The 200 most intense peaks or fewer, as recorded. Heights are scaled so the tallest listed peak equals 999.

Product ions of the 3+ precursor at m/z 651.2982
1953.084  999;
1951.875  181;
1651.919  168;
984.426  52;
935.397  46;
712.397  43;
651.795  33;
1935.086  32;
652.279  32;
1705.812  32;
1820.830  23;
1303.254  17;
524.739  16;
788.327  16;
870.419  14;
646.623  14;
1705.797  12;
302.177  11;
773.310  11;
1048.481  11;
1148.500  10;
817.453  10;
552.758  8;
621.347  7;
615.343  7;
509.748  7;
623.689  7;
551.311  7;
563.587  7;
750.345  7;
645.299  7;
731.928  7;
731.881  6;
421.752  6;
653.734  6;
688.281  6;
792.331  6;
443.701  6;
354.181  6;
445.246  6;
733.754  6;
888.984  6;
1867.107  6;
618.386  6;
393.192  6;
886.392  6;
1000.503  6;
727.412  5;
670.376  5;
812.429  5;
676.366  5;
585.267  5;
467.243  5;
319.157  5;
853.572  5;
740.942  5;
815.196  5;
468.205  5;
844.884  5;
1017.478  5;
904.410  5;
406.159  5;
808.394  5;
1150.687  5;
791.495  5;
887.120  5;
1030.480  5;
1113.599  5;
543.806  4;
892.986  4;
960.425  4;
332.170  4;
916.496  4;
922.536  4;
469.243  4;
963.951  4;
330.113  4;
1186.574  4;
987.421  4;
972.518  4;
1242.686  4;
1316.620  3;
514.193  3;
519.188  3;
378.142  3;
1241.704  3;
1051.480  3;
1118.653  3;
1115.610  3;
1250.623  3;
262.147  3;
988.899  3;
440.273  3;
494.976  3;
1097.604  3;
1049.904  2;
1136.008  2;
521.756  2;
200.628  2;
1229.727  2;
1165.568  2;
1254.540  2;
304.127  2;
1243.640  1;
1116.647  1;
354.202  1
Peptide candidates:
  MDQDK[+86.0368]SIIFEEHMDK (prob. 35%)
Neutral mass: 1950.873 Da
Fragment matches:
ion	m/z
b7-H2O²⁺	443.70
y7²⁺	468.21
y8²⁺	524.74
precursor-H2O³⁺	645.30
b6-H2O	773.31
y6	788.33
b7-H2O	886.39
b7	904.41
y7	935.40
y8-H2O	1030.48
y8	1048.48
y13	1705.81
y14	1820.83
precursor	1951.88

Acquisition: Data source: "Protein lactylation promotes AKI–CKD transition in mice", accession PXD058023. Species of origin: Mus musculus. Sample conditions: material: kidney. Digested with trypsin. The spectra were recorded on timsTOF Pro. Processing: isotope clusters collapsed and converted to charge 1; other peaks left as measured.